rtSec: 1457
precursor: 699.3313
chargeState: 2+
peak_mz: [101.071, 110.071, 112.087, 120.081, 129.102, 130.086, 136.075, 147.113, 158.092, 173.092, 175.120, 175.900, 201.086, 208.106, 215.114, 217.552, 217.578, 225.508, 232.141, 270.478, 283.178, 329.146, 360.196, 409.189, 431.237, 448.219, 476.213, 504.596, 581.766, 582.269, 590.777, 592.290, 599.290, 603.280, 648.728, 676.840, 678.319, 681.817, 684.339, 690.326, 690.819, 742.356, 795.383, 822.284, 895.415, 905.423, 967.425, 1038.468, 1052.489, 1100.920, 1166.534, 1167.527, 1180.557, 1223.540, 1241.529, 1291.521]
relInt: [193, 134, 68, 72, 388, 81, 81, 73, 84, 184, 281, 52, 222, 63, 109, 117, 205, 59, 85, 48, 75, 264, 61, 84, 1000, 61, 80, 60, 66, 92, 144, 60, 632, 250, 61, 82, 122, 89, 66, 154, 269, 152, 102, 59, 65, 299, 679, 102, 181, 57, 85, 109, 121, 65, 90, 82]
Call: AEQFYRGDAQGR [0.99]
PTMs: none
Elemental formula: C59H88N20O20
Calculated monoisotopic mass: 1396.6484 Da
Precursor error: -0.2 ppm
Matched intensity: 72%
Species: Mus musculus
Observed mass: 1396.648 Da
Order not fixed by the main ion series: A1-E2, Y5-R6, G7-D8
Fragment matches: immonium Q at 101.071 | immonium R-NH3 at 112.087 | immonium F at 120.081 | immonium Y at 136.075 | y1-NH3 at 158.092 | a2 at 173.092 | y1 at 175.120 | b2 at 201.086 | y2-NH3 at 215.114 | y2 at 232.141 | b3 at 329.146 | y3 at 360.196 | y4 at 431.237 | a4 at 448.219 | b4 at 476.213 | y10-NH3++ at 590.777 | y10++ at 599.290 | y6 at 603.280 | p-H2O++ at 690.326 | p-NH3++ at 690.819 | y7-NH3 at 742.356 | b6 at 795.383 | y8-NH3 at 905.423 | b8 at 967.425 | b9 at 1038.468 | y9-NH3 at 1052.489 | b10 at 1166.534 | b10 isotope at 1167.527 | y10-NH3 at 1180.557 | b11 at 1223.540

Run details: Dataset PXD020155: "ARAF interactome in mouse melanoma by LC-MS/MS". The sample was obtained from Mus musculus. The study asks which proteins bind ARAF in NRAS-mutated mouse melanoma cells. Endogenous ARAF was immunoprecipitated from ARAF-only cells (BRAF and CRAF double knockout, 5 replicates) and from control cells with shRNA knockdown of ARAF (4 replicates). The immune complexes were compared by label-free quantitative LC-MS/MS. Sample details: strain: NRAS-mutated mouse melanoma cells; material: cultured melanoma cells; medium: HAM F-12 with 10% fetal bovine serum; extract: anti-ARAF immunoprecipitation, on-bead tryptic digest. The digesting enzyme was trypsin. Acquisition: HCD on Q Exactive HF-X.